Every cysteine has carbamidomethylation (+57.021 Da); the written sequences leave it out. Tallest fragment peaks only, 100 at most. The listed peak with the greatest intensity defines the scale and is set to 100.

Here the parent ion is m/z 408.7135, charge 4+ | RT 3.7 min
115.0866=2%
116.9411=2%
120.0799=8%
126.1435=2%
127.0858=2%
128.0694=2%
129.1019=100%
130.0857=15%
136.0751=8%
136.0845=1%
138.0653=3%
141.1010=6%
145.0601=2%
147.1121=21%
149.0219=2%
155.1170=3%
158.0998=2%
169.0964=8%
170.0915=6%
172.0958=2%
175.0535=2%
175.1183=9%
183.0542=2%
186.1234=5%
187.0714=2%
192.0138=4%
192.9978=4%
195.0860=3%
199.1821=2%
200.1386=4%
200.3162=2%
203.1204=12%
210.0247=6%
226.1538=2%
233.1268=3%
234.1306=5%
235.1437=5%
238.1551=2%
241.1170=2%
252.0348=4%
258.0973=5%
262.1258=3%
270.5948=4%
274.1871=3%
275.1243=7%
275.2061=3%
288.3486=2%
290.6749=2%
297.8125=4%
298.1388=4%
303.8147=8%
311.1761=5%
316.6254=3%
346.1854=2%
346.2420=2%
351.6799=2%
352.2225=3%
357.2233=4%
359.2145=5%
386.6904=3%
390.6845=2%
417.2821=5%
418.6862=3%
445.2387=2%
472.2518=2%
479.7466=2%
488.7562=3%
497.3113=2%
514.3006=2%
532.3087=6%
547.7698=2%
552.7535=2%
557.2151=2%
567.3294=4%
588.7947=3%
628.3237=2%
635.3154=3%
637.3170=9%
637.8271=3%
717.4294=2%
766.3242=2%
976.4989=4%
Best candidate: MVKPAESGDGKDAAKK
Match probability: 99%
Mods: none
Formula: C68H118N20O24S
Theoretical neutral mass: 1630.8349 Da
Share of listed intensity explained: 49%
Cleavages seen: 10 of 15
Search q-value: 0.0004
Taxon: Nitrospira moscoviensis
Measured neutral mass: 1630.825 Da
Annotated peaks: 129.1019 = y(1)-H2O; 147.1121 = y(1); 130.0857 = y(1)-NH3; 203.1204 = a(2); 637.3170 = y(13)^2; 532.3087 = y(5); 417.2821 = y(4); 359.2145 = b(3); 298.1388 = PAE internal; 976.4989 = y(10); 488.7562 = y(10)^2; 588.7947 = y(12)^2; 275.2061 = y(2); 445.2387 = y(9)^2; 628.3237 = y(13)-H2O^2; 346.2420 = y(3); 557.2151 = PAESGD internal; 717.4294 = y(7); 514.3006 = y(5)-H2O; 479.7466 = y(10)-H2O^2

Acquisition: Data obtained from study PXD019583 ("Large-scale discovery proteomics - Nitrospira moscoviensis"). Sample from Nitrospira moscoviensis. Experimental condition: run type: fraction series; strain: M-1; genome: NZ_CP011801.1; material: cells; medium: NOB mineral salts medium with nitrite; setting: membrane bioreactor, steady state; extract: soluble protein fraction, high pH reversed-phase fractionated; fraction: high pH fraction 3. Proteolysis was carried out with trypsin. The measurements were made on Q Exactive.